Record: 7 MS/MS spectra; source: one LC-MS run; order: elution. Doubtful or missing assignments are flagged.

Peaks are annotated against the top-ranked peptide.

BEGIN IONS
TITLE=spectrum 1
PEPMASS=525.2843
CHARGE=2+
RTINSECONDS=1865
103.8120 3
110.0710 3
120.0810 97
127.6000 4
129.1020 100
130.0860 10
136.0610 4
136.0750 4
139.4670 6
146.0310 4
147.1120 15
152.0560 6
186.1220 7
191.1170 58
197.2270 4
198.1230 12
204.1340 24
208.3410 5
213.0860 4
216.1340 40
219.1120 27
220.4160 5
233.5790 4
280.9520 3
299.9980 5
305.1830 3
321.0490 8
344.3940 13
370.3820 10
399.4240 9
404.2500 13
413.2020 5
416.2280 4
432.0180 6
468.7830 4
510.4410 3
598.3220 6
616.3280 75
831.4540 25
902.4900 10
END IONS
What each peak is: 147.1120 y1+ +K | 204.1340 y2+ +G | 305.1830 y3+ +T | 404.2500 y4+ +V | 616.3280 y6+ +PD | 831.4540 y8+ +SK | 416.2280 y8++ | 902.4900 y9+ +A | 219.1120 b2+ +FA | 129.1020 y1-H2O+ | 130.0860 y1-NH3+ | 186.1220 y2-H2O+ | 598.3220 y6-H2O+ | 191.1170 a2+ | 198.1230 internal SK-H2O | 213.0860 internal PD | 216.1340 internal SK | 413.2020 internal PDVT | 120.0810 immonium F
Best candidate: FASKPDVTGK
Chance of being right: 0.75

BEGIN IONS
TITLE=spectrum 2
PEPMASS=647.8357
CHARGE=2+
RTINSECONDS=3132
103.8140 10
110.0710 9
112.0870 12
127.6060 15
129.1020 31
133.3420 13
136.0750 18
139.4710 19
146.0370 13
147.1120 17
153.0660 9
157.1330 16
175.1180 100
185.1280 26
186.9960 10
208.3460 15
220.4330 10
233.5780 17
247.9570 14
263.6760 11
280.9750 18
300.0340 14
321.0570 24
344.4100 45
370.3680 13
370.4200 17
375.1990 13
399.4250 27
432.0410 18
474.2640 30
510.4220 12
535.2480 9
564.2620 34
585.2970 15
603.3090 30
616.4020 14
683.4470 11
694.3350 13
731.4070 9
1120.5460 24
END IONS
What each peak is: 175.1180 y1+ +R | 375.1990 y3+ +AE | 474.2640 y4+ +V | 603.3090 y5+ +E | 731.4070 y6+ +K | 185.1280 b2+ +IA | 564.2620 b5+ +E[Cation:Na]LD | 1120.5460 b10+ | 585.2970 y5-H2O+ | 157.1330 a2+ | 112.0870 immonium R-NH3
Best candidate: IAELDKEVAER, carrying a sodium ion in place of a proton (+21.982 Da) at an undetermined site
Chance of being right: 0.90
Protein match: 1-acyl-sn-glycerol-3-phosphate acyltransferase (plsC, P26647)

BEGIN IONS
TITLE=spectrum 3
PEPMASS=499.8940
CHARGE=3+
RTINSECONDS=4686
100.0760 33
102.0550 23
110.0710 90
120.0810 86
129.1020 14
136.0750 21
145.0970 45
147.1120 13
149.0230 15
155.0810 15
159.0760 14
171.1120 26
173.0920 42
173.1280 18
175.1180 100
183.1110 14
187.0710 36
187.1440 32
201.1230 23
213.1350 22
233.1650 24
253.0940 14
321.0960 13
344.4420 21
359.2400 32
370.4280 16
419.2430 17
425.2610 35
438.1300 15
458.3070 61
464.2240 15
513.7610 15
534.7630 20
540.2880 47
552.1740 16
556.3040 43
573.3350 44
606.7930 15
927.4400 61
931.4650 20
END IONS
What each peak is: 175.1180 y1+ +R | 359.2400 y3+ +AL | 458.3070 y4+ +V | 573.3350 y5+ +D | 438.1300 b3+ +VRE[Cation:Fe] | 552.1740 b4+ +N | 556.3040 y5-NH3+ | 120.0810 b2-NH3++ | 102.0550 immonium E
Best candidate: VRENEPFDVALR, carrying an iron(III) ion in place of three protons (+52.911 Da) at an undetermined site
Chance of being right: 0.90
Protein match: Small ribosomal subunit protein bS21 (rpsU, P68681)

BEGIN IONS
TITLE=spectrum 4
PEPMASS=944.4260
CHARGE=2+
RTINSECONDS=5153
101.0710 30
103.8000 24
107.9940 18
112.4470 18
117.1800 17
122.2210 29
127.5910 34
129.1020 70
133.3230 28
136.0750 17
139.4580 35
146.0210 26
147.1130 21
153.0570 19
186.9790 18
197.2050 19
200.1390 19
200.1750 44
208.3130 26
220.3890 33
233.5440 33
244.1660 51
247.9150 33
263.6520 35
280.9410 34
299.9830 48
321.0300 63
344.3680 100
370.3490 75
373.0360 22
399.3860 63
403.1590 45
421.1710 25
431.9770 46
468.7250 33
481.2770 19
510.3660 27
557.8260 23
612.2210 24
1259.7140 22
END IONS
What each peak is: nothing assigned
Best candidate: unassigned

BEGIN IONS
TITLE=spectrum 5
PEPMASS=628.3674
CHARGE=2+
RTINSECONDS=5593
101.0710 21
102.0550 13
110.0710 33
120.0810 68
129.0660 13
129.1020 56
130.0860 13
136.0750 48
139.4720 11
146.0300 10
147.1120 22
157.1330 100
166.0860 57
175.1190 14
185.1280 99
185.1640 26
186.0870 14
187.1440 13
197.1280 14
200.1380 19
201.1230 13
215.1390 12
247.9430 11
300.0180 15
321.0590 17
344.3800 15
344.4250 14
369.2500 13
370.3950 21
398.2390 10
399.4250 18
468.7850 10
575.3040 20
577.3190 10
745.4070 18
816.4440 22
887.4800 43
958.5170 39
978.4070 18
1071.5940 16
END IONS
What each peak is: nothing assigned
Best candidate: not identified

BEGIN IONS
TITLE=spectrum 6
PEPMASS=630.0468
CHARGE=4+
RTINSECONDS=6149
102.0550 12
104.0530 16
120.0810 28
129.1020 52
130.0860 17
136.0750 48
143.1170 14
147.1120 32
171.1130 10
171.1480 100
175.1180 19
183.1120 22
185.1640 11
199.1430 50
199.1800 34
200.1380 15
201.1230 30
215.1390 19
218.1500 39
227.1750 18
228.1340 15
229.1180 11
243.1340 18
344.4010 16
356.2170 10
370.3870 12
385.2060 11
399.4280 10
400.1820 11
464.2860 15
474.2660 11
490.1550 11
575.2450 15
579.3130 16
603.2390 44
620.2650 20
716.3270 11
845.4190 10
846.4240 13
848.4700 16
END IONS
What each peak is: 147.1120 y1+ +K | 218.1500 y2+ +A | 464.2860 y4+ +FV | 579.3130 y5+ +D | 229.1180 b2+ +ID | 400.1820 b4+ +GN | 620.2650 b6+ +YG | 129.1020 y1-H2O+ | 130.0860 y1-NH3+ | 200.1380 y2-H2O+ | 603.2390 b6-NH3+ | 716.3270 b7-NH3+ | 201.1230 a2+ | 356.2170 internal ILE | 102.0550 immonium E | 120.0810 immonium F | 136.0750 immonium Y
Best candidate: IDGNYGIILEVNC[Glutathione]QTDFVAK
Chance of being right: 0.35

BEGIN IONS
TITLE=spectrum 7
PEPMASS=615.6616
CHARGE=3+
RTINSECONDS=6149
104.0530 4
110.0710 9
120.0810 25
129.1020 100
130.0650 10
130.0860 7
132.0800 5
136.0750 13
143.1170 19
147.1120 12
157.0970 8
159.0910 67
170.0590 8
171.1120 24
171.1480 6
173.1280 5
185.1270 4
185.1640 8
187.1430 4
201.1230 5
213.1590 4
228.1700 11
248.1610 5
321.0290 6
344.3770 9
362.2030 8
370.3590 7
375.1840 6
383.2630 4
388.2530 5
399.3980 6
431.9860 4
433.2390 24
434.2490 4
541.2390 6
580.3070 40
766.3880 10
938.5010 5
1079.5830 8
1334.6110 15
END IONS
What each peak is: 147.1120 y1+ +K | 248.1610 y2+ +T | 362.2030 y3+ +N | 433.2390 y4+ +A | 580.3070 y5+ +F | 766.3880 y6+ +W | 1334.6110 y11+ | 171.1120 b2+ +LG | 383.2630 b4+ +IV | 1079.5830 b10+ | 129.1020 y1-H2O+ | 130.0860 y1-NH3+ | 375.1840 y6-NH3++ | 143.1170 a2+ | 185.1640 internal IV-CO | 213.1590 internal IV | 228.1700 internal VK | 120.0810 immonium F | 159.0910 immonium W
Best candidate: LGIVKPWN[Ammonia-loss]STWFANTK
Chance of being right: 0.70

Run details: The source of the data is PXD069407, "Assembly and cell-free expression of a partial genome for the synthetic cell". A multicistronic plasmid carrying several genes relevant to a synthetic cell, forming a partial minimal genome, was expressed in the recombinant PURE cell-free system. Recorded for this sample: material: cell-free expression reaction (PURE system); time: 16 h at 37 °C; extract: tryptic digest. The digesting enzyme was trypsin. Spectrometer: Q Exactive.